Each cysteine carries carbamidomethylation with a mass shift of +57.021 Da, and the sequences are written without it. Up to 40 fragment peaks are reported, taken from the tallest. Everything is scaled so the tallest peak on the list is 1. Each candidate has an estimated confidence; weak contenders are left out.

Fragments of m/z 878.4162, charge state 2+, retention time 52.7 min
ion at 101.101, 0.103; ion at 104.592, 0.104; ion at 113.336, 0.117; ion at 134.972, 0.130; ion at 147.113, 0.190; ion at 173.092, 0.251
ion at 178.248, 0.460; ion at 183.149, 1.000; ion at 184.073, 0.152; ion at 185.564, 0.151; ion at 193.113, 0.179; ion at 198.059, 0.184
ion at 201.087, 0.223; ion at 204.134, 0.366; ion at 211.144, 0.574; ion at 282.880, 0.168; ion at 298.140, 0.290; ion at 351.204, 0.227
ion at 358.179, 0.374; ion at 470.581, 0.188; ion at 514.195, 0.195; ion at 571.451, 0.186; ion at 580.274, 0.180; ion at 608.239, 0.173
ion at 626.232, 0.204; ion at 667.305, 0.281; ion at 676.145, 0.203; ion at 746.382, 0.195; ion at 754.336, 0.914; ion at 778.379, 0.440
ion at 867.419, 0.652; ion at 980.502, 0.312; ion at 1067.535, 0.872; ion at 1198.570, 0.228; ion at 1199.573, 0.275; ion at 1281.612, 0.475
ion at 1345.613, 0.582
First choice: AEPIM(+15.99)MSLLSSNDFGK, 90%; AEPIMM(+15.99)SLLSSNDFGK, 10%
The fragments leave the site open.
Mods: oxidation on M5
Bond coverage: 13 of 15
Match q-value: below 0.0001
Neutral mass: 1754.818 Da
Residues the ladder does not order: A1-E2, N12-D13
Peak assignments (best match): y1 at 147.113 | a2 at 173.092 | int PI-CO at 183.149 | b2 at 201.087 | y2 at 204.134 | int PI at 211.144 | b3 at 298.140 | y3 at 351.204 | int PIM(+15.99) at 358.179 | y5 at 580.274 | y6 at 667.305 | y14-CH4SO++ at 746.382 | y7 at 754.336 | y14++ at 778.379 | y8 at 867.419 | y9 at 980.502 | y10 at 1067.535 | y11 at 1198.570 | y11 isotope at 1199.573 | y12-CH4SO at 1281.612 | y12 at 1345.613

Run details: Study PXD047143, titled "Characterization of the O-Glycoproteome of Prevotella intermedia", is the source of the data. The sample analysed here came from Prevotella intermedia ATCC 25611 = DSM 20706. Recorded for this sample: strain: ATCC 25611. The peptides come from proteins digested with trypsin. Instrument for these spectra: Orbitrap Fusion Lumos.